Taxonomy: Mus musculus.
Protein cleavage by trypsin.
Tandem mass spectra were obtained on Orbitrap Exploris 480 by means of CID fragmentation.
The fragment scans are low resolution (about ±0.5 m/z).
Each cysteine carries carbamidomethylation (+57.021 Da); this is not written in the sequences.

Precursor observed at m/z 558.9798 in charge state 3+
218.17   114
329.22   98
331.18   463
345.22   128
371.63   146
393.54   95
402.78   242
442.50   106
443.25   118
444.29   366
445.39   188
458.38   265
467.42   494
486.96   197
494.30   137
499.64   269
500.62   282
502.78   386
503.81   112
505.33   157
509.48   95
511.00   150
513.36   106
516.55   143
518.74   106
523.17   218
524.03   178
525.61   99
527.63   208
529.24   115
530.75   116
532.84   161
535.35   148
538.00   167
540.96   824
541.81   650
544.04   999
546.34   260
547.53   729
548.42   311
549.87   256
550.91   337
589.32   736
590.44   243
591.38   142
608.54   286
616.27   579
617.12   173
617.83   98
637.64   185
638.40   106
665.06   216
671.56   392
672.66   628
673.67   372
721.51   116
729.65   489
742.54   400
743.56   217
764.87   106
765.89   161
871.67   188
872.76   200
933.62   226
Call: VTQLM(+15.99)SQEANLLLAK
Probability correct: 99%
Elemental formula: C72H127N19O24S | Cleavages seen: 10 of 14 | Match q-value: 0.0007 | Measured neutral mass: 1673.918 Da
Fragment matches: y2 218.17, y3 331.18, y4 444.29, y6 671.56, y7 742.54, y8 871.67, y9^2 500.62, y10^2 544.04, b3 329.22, b5 589.32, b7^2 402.78, b8^2 467.42, b9^2 502.78, b11^2 616.27, b12^2 672.66, b13^2 729.65, b14^2 764.87, b8-H2O^2 458.38, b10-H2O^2 550.91, b5 isotope 590.44, y7 isotope 743.56